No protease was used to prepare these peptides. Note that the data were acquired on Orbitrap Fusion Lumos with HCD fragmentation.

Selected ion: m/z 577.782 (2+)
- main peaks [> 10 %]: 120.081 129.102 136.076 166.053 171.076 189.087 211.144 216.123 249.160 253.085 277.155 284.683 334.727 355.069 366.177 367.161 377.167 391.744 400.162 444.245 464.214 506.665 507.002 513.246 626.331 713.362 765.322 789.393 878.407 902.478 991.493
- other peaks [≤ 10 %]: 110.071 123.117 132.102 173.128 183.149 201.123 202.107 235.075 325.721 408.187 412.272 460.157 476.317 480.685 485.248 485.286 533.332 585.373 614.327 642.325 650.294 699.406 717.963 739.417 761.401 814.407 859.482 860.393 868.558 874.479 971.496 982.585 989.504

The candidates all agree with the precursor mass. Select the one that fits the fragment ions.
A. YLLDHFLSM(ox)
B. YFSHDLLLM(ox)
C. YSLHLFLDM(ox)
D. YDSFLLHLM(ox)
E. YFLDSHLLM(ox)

A, YLLDHFLSM(ox).

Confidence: 99%
Identified fragments: 166.053 = y1; 253.085 = y2; 650.294 = y5; 765.322 = y6; 878.407 = y7; 991.493 = y8; 277.155 = b2; 642.325 = b5; 789.393 = b6; 902.478 = b7; 989.504 = b8; 189.087 = y2-CH4SO; 235.075 = y2-H2O; 814.407 = y7-CH4SO; 860.393 = y7-H2O; 971.496 = b8-H2O; 249.160 = a2; 614.327 = a5; 761.401 = a6; 874.479 = a7; 173.128 = int LS-CO; 201.123 = int LS; 366.177 = int LDH; 400.162 = int DHF; 485.248 = int HFLS; 513.246 = int LDHF; 110.071 = immonium H; 120.081 = immonium F; 136.076 = immonium Y